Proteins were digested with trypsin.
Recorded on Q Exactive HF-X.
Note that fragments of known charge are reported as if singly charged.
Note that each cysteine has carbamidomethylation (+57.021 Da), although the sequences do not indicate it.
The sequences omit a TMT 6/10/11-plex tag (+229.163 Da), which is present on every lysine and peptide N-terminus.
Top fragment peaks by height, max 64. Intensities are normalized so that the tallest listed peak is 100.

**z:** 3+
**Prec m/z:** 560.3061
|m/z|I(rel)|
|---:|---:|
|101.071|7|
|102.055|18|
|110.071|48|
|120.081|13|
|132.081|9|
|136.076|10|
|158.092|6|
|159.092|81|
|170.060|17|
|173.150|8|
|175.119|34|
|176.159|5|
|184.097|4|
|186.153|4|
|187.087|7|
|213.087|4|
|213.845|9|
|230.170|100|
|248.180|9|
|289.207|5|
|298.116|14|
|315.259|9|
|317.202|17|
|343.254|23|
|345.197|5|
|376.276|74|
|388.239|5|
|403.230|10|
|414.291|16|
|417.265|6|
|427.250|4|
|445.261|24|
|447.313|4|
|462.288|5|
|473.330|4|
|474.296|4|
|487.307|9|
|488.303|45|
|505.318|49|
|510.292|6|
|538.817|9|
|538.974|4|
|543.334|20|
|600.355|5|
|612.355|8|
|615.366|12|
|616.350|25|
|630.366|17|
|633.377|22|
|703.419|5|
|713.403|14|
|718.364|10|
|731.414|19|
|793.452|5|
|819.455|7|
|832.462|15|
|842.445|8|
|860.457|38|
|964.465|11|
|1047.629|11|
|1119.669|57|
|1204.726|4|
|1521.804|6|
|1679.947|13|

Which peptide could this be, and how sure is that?
IAESTEWQEK
Reliability: 99%

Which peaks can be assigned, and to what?
101.071 -> imm Q, 102.055 -> imm E, 159.092 -> imm W, 230.170 -> tag ion, 315.259 -> a1, 343.254 -> b1, 376.276 -> y1, 414.291 -> b2, 487.307 -> y2-H2O, 505.318 -> y2, 543.334 -> b3, 612.355 -> b4-H2O, 615.366 -> y3-H2O, 616.350 -> y3-NH3, 630.366 -> b4, 633.377 -> y3, 703.419 -> a5, 713.403 -> b5-H2O, 731.414 -> b5, 819.455 -> y4, 832.462 -> a6, 842.445 -> b6-H2O, 860.457 -> b6